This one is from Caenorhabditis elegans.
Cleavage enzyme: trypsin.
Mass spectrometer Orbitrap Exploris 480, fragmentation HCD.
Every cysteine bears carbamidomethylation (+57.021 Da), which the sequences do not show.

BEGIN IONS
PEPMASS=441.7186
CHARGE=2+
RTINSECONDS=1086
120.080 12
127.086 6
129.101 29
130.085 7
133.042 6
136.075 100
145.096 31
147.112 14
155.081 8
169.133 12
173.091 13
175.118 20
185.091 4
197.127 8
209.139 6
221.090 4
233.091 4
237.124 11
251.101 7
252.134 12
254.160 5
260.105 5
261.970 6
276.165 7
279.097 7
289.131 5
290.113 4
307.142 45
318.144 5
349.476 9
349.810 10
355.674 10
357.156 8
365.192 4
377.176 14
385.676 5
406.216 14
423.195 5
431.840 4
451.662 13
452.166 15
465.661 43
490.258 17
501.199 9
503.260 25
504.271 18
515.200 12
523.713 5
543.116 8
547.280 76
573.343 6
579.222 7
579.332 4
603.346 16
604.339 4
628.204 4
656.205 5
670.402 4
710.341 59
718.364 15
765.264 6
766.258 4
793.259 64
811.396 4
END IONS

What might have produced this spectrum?
ATYGLSDR (firm, 99%)

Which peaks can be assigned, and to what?
Y immonium (136.08) | a2 (145.10) | b2-H2O (155.08) | b2 (173.09) | y1 (175.12) | b3-H2O (318.14) | y6^2 (355.67) | y3 (377.18) | y4 (490.26) | y5 (547.28) | y6 (710.34) | y7 (811.40)

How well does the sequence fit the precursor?
Referenced to the computed m/z of 441.7194, the error is -1.9 ppm.